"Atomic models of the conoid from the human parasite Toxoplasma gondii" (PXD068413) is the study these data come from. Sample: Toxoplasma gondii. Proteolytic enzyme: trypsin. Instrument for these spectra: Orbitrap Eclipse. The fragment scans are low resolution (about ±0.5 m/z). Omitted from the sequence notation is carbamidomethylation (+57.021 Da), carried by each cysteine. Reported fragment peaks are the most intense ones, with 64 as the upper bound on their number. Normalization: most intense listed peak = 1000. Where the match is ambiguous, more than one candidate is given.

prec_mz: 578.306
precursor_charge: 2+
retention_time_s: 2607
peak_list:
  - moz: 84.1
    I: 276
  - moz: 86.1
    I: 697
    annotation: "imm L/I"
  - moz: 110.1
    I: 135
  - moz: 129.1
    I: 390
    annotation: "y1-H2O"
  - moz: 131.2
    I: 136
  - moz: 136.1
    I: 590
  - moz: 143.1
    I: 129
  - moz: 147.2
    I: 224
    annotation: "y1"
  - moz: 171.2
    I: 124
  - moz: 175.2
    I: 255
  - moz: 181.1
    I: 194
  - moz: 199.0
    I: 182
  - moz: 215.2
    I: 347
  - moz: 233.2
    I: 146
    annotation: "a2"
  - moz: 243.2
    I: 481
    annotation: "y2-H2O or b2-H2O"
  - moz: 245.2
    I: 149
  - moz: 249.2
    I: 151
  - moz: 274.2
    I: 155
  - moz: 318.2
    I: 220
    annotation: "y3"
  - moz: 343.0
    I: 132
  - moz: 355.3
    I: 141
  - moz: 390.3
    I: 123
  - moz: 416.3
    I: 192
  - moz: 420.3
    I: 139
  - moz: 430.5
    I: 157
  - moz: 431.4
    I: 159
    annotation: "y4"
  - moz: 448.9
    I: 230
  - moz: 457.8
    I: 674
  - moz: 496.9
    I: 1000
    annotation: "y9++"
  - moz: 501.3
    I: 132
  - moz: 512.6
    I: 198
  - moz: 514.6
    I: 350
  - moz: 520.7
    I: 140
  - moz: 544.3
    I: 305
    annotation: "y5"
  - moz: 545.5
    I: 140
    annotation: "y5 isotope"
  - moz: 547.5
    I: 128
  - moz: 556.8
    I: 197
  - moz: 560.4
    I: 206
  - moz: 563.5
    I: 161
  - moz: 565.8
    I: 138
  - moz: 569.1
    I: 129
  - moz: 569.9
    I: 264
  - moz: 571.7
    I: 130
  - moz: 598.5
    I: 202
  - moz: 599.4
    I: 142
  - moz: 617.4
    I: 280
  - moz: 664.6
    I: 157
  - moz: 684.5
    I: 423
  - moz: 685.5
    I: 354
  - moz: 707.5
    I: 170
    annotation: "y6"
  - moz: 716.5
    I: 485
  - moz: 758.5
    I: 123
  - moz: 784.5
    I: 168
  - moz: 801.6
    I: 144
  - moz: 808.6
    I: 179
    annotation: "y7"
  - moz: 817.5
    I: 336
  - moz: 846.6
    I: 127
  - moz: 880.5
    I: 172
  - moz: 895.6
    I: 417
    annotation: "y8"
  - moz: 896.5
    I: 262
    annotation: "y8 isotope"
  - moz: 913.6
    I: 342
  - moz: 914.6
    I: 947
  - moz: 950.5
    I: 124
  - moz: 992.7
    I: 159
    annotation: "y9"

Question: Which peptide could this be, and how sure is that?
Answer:
- YPSTYLIGNK (confidence 99%)

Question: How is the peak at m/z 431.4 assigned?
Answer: Peak m/z 431.4 -> y4: the last 4 residues (IGNK), charge 1+.

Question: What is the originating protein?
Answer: Ycf24 family protein, putative (TGME49_300650, S8ETV8), residues 299 to 308.